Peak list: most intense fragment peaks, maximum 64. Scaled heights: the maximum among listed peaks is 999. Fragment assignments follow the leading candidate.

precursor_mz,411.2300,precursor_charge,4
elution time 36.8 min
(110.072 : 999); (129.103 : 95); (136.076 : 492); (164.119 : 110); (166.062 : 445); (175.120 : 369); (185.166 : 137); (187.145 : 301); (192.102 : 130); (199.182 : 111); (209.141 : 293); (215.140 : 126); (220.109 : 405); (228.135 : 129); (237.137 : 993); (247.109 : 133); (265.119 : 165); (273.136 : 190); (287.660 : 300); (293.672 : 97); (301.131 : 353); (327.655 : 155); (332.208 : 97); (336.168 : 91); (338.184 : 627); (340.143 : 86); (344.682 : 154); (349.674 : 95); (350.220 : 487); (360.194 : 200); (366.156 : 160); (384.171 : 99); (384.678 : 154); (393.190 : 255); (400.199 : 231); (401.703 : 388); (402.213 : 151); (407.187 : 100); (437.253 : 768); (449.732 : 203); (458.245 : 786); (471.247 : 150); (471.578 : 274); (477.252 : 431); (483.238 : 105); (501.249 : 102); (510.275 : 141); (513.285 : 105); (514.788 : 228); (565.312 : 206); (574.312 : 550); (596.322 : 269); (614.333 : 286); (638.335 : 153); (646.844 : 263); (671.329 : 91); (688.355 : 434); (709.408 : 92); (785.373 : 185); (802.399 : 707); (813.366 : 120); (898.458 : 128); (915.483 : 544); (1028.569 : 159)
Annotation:
- y(1) +R, 175.12
- y(2) +Y, 338.18
- y(3) +V, 437.25
- y(4) +H, 574.31
- y(4)^2, 287.66
- y(5) +N, 688.36
- y(5)^2, 344.68
- y(6) +N, 802.40
- y(6)^2, 401.70
- y(7) +L, 915.48
- y(7)^2, 458.25
- y(8) +I, 1028.57
- y(8)^2, 514.79
- y(9)^2 +T, 565.31
- y(10)^2 +Y, 646.84
- y(11)^3 +H, 477.25
- y(12)^3 +V, 510.28
- b(3) +IVH, 350.22
- b(4) +Y, 513.29
- b(5) +T, 614.33
- y(5)-17, 671.33
- y(5)-17^2, 336.17
- y(6)-17, 785.37
- y(6)-17^2, 393.19
- y(7)-17, 898.46
- y(7)-17^2, 449.73
- y(10)-17^2, 638.34
- b(3)-18, 332.21
- b(5)-18, 596.32
- b(6)-18, 709.41
- a(2), 185.17
- int TI-28, 187.15
- int VH-28, 209.14
- int TI, 215.14
- int LN, 228.14
- int VH, 237.14
- int YT-18, 247.11
- int YT, 265.12
- int HY-28, 273.14
- int HY, 301.13
- int NNH, 366.16
- int VHY, 400.20
- int VHYT, 501.25
- immonium H, 110.07
- immonium Y, 136.08
Best candidate: IVHYTILNNHVYR
Assignment confidence: secure
Modified residues: none; Formula: C76H116N22O19; Error: +7.4 ppm; Share of listed intensity explained: 82%; Source protein: Protein O-glucosyltransferase 3 (POGLUT3, Q7Z4H8); Location: 193-205; Protein's organism: Homo sapiens; Order not fixed by the main ion series: none

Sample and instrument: The sample material stems from Homo sapiens. Spectra were acquired by HCD fragmentation.